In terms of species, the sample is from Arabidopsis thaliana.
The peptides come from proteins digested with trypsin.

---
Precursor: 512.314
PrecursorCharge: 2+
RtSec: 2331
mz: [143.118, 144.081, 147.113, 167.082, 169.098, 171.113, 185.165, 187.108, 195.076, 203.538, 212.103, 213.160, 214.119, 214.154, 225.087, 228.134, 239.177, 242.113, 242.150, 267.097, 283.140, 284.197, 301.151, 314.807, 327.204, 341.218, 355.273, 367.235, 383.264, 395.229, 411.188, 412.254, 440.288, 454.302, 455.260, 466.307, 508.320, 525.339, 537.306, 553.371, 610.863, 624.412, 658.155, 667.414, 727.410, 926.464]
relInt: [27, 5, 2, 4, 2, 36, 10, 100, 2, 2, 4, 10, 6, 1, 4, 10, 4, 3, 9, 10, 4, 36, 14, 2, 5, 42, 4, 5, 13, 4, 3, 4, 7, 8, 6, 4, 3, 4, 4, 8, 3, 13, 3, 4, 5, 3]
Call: AVLVQIVNPA
Confidence in the match: 99%
Monoisotopic mass: 1022.6124 Da
Intensity explained: 80%
Bonds covered: 6 of 9
From protein: Probable alpha,alpha-trehalose-phosphate synthase [UDP-forming] 7 (TPS7, Q9LMI0)
Precursor neutral mass: 1022.613 Da
Ions assigned: 187.108 [y(2)] | 341.218 [LVQ internal] | 171.113 [b(2)] | 284.197 [b(3)] | 143.118 [a(2)] | 301.151 [y(3)] | 383.264 [b(4)] | 624.412 [b(6)] | 185.165 [VL-CO internal] | 213.160 [VL internal] | 228.134 [VQ internal] | 242.150 [QI internal] | 454.302 [LVQI internal] | 440.288 [VLVQ internal] | 455.260 [QIVN internal] | 214.119 [VN internal] | 327.204 [IVN internal] | 212.103 [NP internal] | 355.273 [a(4)] | 283.140 [y(3)-H2O] | 169.098 [y(2)-H2O] | 214.154 [QI-CO internal]